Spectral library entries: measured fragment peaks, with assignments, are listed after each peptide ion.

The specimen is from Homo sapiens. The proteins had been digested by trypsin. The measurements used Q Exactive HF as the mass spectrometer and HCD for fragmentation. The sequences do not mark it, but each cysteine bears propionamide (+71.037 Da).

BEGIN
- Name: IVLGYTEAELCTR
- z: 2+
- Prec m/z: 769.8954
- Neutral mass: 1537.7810
# m/z (Th)  Abundance  ion
110.072  42
120.081  42
129.102  53
130.086  18
136.076  69  imm. Y
143.118  17
147.113  28
159.091  15
175.119  42  y1+
185.165  96  a2+
213.160  98  b2+
235.108  37
243.134  21  EL internal
294.181  62
348.194  27
405.210  29
423.224  28
450.215  16  y3+
477.236  29
536.311  26
563.299  26  y4+
655.322  18
687.378  22
692.340  26  y5+
717.404  53
717.904  53
718.417  16
763.378  49  y6+
800.460  16
865.453  16
892.419  47  y7+
911.430  19
922.474  30
993.467  100  y8+
1104.503  17
1156.537  37  y9+
1213.553  95  y10+
1225.605  16
1326.641  70  y11+
1328.621  21
END
Conf.: 99%

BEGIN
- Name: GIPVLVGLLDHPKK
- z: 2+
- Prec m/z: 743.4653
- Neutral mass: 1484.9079
# m/z (Th)  Abundance  ion
110.072  26  imm. H
120.081  36
129.102  39  y1-H2O+
130.087  19  y1-NH3+
136.076  50
143.118  32  a2+
147.113  25  y1+
169.134  49  PV-CO internal
171.113  11  b2+
173.129  13
175.119  25
183.150  14
197.129  53  PV internal
200.103  17
201.124  14
268.167  14  b3+
299.140  12
310.213  47  IPV internal
367.235  20  b4+
372.264  16  y3+
409.283  15  PVLV internal
466.305  15  PVLVG internal
480.322  17  b5+
509.322  30  y4+
560.351  14  y10++
579.392  12  b6+
624.350  11  y5+
658.409  100  y12++
726.375  13
737.437  16  y6+
850.510  13  y7+
907.537  95  y8+
940.484  14
952.511  18
1006.608  64  y9+
1088.546  28
1119.692  59  y10+
1158.571  15
1315.808  22  y12+
1316.833  12
END
Conf.: 99%

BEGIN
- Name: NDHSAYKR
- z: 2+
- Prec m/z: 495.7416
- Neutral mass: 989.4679
# m/z (Th)  Abundance  ion
70.066  17
84.081  100  imm. K-NH3
86.097  12
104.053  11
110.072  69  imm. H
129.102  96
130.087  12
147.113  37
175.119  46  y1+
240.138  11
256.134  17
288.204  56
355.204  18
372.201  15  y6-H2O++
381.184  49
381.704  26
382.181  12
399.191  66
401.894  15
425.232  16
449.552  12
455.226  33
455.558  17
460.222  15
460.900  34
461.236  28
464.243  51
467.182  50
468.176  19
477.248  36
478.231  70
486.736  23  precursor-H2O++
487.232  38  precursor-NH3++
537.316  15  y4+
547.252  11
569.780  23
618.290  11
624.347  52  y5+
626.800  16
761.408  12  y6+
END
Conf.: 99%

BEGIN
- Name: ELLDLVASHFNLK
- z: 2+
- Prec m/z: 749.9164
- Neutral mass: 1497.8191
# m/z (Th)  Abundance  ion
110.071  12  imm. H
120.081  7  imm. F
129.103  10  y1-H2O+
143.118  14
147.112  9  y1+
185.165  39
201.124  11
211.144  7
213.160  20
215.139  21  a2+
229.119  13
243.133  13  b2+
282.182  12
298.140  13
303.420  6
316.151  7
328.187  50  DLV internal
339.203  12
342.204  6  LLD internal
397.209  11
411.222  13
453.236  9  b4-H2O+
471.244  7  b4+
510.294  17
513.246  7
521.309  10  y4+
533.311  9
626.328  10
725.403  14
745.402  9  y6+
816.438  24  y7+
871.507  100
915.499  16  y8+
970.571  18
1028.583  12  y9+
1040.070  9
1071.627  23
1143.618  13  y10+
1285.715  16
1377.730  8
END
Conf.: 99%